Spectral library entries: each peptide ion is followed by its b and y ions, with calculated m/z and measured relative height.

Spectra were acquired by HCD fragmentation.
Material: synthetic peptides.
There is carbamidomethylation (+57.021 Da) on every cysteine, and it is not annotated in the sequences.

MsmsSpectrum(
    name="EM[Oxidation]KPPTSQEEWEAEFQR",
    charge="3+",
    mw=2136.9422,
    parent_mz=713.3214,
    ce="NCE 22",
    data=[(175.119,11,"y1"),(277.085,9,"b2"),(303.178,11,"y2"),(390.188,3,"y6(2+)"),(405.180,6,"b3"),(450.246,31,"y3"),(458.216,3,"b8(2+)"),(483.227,31,"y7(2+)"),(522.737,11,"b9(2+)"),(547.749,6,"y8(2+)"),(579.289,43,"y4"),(587.258,26,"b10(2+)"),(612.270,6,"y9(2+)"),(650.326,100,"y5"),(676.299,6,"y10(2+)"),(680.298,17,"b11(2+)"),(700.333,3,"b6"),(719.815,6,"y11(2+)"),(744.819,23,"b12(2+)"),(770.339,3,"y12(2+)"),(779.368,71,"y6"),(844.859,6,"b14(2+)"),(867.392,23,"y14(2+)"),(931.439,14,"y15(2+)"),(965.448,51,"y7"),(1044.467,3,"b9"),(1094.490,14,"y8"),(1173.509,11,"b10"),(1223.533,9,"y9")]
)

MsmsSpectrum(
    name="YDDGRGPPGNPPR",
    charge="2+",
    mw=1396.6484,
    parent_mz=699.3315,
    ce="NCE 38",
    data=[(175.119,13,"y1"),(272.172,4,"y2"),(279.098,4,"b2"),(319.174,1,"y6(2+)"),(367.701,7,"y7(2+)"),(369.224,22,"y3"),(394.124,3,"b3"),(474.262,3,"y9(2+)"),(483.267,1,"y4"),(502.773,100,"y10(2+)"),(515.223,1,"b10(2+)"),(540.289,4,"y5"),(560.286,65,"y11(2+)"),(607.247,10,"b5"),(617.800,1,"y12(2+)"),(637.342,16,"y6"),(664.269,4,"b6"),(734.394,22,"y7"),(791.416,40,"y8"),(915.396,4,"b9"),(1029.438,34,"b10")]
)

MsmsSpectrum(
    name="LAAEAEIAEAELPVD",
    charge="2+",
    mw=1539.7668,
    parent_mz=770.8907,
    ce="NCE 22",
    data=[(185.128,1,"b2"),(233.113,3,"y2"),(330.166,100,"y3"),(443.250,10,"y4"),(456.245,2,"b5"),(572.293,2,"y5"),(585.288,8,"b6"),(643.330,6,"y6"),(698.372,12,"b7"),(769.409,7,"b8"),(772.372,2,"y7"),(843.409,5,"y8"),(898.452,11,"b9"),(969.489,8,"b10"),(1098.531,30,"b11"),(1211.615,24,"b12")]
)

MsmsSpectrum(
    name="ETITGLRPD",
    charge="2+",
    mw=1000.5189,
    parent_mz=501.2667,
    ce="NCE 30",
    data=[(231.098,31,"y2"),(329.680,7,"y6(2+)"),(344.182,2,"b3"),(386.222,2,"y7(2+)"),(387.199,13,"y3"),(445.229,1,"b4"),(500.283,13,"y4"),(557.304,71,"y5"),(658.352,100,"y6"),(771.436,34,"y7"),(872.484,2,"y8")]
)

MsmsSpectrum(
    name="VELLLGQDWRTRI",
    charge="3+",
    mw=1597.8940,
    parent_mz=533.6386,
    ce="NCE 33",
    data=[(132.102,3,"y1"),(229.118,52,"b2"),(288.203,2,"y2"),(342.202,16,"b3"),(366.219,22,"y5(2+)"),(389.251,2,"y3"),(423.733,1,"y6(2+)"),(455.286,2,"b4"),(487.762,2,"y7(2+)"),(516.273,45,"y8(2+)"),(572.815,72,"y9(2+)"),(629.357,84,"y10(2+)"),(685.899,100,"y11(2+)"),(731.431,5,"y5"),(750.420,34,"y12(2+)"),(753.451,1,"b7")]
)

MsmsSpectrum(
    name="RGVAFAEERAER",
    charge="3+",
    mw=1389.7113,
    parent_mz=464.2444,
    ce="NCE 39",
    data=[(175.119,97,"y1"),(266.154,32,"y4(2+)"),(304.162,16,"y2"),(330.675,100,"y5(2+)"),(375.199,43,"y3"),(384.235,41,"b4"),(395.196,10,"y6(2+)"),(430.715,7,"y7(2+)"),(504.249,39,"y8(2+)"),(508.767,12,"b9(2+)"),(531.304,42,"b5"),(602.341,29,"b6"),(608.807,7,"b11(2+)"),(617.812,20,"y11(2+)"),(660.342,4,"y5"),(731.383,25,"b7"),(789.385,3,"y6"),(860.422,6,"y7"),(1007.490,6,"y8")]
)

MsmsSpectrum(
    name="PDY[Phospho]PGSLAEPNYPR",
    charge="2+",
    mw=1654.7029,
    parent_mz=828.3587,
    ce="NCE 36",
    data=[(175.119,5,"y1"),(213.087,82,"b2"),(272.172,16,"y2"),(435.235,6,"y3"),(456.117,77,"b3"),(549.278,4,"y4"),(553.169,3,"b4"),(600.804,8,"y11(2+)"),(610.191,6,"b5"),(646.331,89,"y5"),(775.373,20,"y6"),(846.410,37,"y7"),(959.495,21,"y8"),(1010.387,2,"b9"),(1046.526,17,"y9"),(1103.548,27,"y10"),(1200.601,100,"y11"),(1443.630,4,"y12"),(1558.657,2,"y13")]
)

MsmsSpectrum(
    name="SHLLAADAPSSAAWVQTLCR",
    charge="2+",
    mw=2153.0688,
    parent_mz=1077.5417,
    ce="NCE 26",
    data=[(175.119,4,"y1"),(225.098,24,"b2"),(335.150,3,"y2"),(338.182,48,"b3"),(448.234,6,"y3"),(451.266,28,"b4"),(522.303,34,"b5"),(549.281,7,"y4"),(593.341,26,"b6"),(677.340,14,"y5"),(708.367,38,"b7"),(776.408,8,"y6"),(779.405,69,"b8"),(962.488,12,"y7"),(963.489,2,"b10"),(965.496,6,"y18(2+)"),(1033.525,11,"y8"),(1034.026,2,"y19(2+)"),(1050.521,2,"b11"),(1104.562,3,"y9"),(1121.559,3,"b12"),(1191.594,7,"y10"),(1192.596,9,"b13"),(1278.626,5,"y11"),(1375.679,100,"y12"),(1378.675,6,"b14"),(1446.716,34,"y13"),(1477.743,5,"b15"),(1561.743,25,"y14"),(1632.780,24,"y15"),(1703.817,18,"y16"),(1816.901,5,"y17"),(1929.985,3,"y18")]
)

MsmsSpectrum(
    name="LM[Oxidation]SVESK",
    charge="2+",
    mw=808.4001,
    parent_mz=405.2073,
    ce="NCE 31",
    data=[(147.113,20,"y1"),(234.145,65,"y2"),(261.127,15,"b2"),(348.159,4,"b3"),(363.187,23,"y3"),(462.256,12,"y4"),(549.288,100,"y5"),(696.323,59,"y6")]
)

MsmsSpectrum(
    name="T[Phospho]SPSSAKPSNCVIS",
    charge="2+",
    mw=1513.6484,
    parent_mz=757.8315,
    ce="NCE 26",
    data=[(106.050,4,"y1"),(219.134,68,"y2"),(478.233,6,"y4"),(599.234,16,"b11(2+)"),(623.808,100,"y12(2+)"),(648.768,10,"b12(2+)"),(667.324,15,"y13(2+)"),(776.361,39,"y7"),(904.456,20,"y8"),(1062.525,15,"y10"),(1149.557,27,"y11"),(1197.461,9,"b11"),(1246.610,33,"y12"),(1296.529,41,"b12"),(1333.642,12,"y13")]
)

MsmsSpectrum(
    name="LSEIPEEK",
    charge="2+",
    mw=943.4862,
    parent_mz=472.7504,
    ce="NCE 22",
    data=[(147.113,3,"y1"),(201.123,54,"b2"),(251.629,4,"y4(2+)"),(276.155,9,"y2"),(330.166,30,"b3"),(372.692,1,"y6(2+)"),(405.198,2,"y3"),(416.208,6,"y7(2+)"),(443.250,15,"b4"),(502.251,89,"y4"),(615.335,35,"y5"),(669.345,2,"b6"),(744.377,100,"y6"),(798.388,1,"b7"),(831.409,99,"y7")]
)

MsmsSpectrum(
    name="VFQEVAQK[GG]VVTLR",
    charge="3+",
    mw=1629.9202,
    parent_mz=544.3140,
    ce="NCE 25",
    data=[(175.119,16,"y1"),(244.663,2,"y4(2+)"),(247.144,28,"b2"),(288.203,6,"y2"),(375.203,14,"b3"),(389.251,30,"y3"),(415.266,13,"y6(2+)"),(479.296,7,"y7(2+)"),(488.319,46,"y4"),(504.245,13,"b4"),(514.814,20,"y8(2+)"),(522.777,9,"b8(2+)"),(564.348,13,"y9(2+)"),(572.311,5,"b9(2+)"),(587.388,30,"y5"),(603.314,100,"b5"),(628.870,24,"y10(2+)"),(674.351,8,"b6"),(692.899,81,"y11(2+)"),(766.433,50,"y12(2+)"),(802.409,6,"b7"),(829.525,11,"y6"),(957.584,5,"y7"),(1028.621,9,"y8"),(1044.547,3,"b8")]
)

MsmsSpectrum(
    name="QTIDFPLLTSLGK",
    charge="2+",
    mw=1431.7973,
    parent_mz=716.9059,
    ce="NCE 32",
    data=[(147.113,22,"y1"),(204.134,23,"y2"),(230.114,17,"b2"),(317.218,10,"y3"),(343.198,4,"b3"),(404.250,19,"y4"),(414.763,8,"y8(2+)"),(458.225,4,"b4"),(505.298,25,"y5"),(602.353,3,"y11(2+)"),(618.382,19,"y6"),(731.466,10,"y7"),(815.430,2,"b7"),(828.519,100,"y8"),(975.587,27,"y9"),(1090.614,34,"y10"),(1203.698,20,"y11"),(1304.746,4,"y12")]
)